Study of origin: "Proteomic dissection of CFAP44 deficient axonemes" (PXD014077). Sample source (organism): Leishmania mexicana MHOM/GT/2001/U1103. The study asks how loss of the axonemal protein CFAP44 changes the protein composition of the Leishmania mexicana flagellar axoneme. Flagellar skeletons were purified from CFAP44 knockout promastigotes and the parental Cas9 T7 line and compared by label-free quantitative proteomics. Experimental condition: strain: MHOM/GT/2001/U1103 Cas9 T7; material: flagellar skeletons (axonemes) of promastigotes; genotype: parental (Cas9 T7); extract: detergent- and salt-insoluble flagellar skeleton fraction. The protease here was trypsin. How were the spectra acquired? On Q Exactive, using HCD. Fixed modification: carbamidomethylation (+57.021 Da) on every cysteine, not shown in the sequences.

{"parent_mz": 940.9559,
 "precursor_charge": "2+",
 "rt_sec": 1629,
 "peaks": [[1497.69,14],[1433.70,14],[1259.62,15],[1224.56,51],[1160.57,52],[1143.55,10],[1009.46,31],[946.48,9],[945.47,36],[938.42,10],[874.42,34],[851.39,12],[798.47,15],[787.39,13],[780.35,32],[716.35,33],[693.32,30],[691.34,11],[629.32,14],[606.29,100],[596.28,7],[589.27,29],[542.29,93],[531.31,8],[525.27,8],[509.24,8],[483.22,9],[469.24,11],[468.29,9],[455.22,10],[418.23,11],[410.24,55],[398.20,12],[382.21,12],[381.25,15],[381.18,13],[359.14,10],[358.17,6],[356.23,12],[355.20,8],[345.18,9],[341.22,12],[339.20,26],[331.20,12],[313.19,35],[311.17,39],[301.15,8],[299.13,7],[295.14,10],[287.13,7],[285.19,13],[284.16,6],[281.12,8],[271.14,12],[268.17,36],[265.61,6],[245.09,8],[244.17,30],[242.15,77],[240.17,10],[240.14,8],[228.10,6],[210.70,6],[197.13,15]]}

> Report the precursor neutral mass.
Multiplying (m/z − 1.00728) by 2 gives a neutral mass of 1879.897 Da.

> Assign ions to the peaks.
y5+ = 606.29; y5-CH4SO+ = 542.29; b3+ = 242.15; y13+ = 1224.56; y10-CH4SO+ = 945.47; b4+ = 313.19; y9-CH4SO+ = 874.42; y7-CH4SO+ = 716.35; y7+ = 780.35; y10+ = 1009.46; y6+ = 693.32; y5-NH3+ = 589.27; y14-CH4SO+ = 1259.62; y16+ = 1497.69; y6-CH4SO+ = 629.32; a4+ = 285.19; y8-CH4SO+ = 787.39; y8+ = 851.39; y9+ = 938.42; int PM(ox)N = 359.14; y3-NH3+ = 345.18; y4+ = 509.24; int AAAS = 301.15; int GSAA = 287.13

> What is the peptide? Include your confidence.
GIAAASSVGSAASASSPM(ox)NTK
Certainty: 99%

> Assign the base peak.
m/z 606.29 is labelled y5+, which refers to the last 5 residues (PMNTK), charge 1+.

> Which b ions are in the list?
b3 and b4.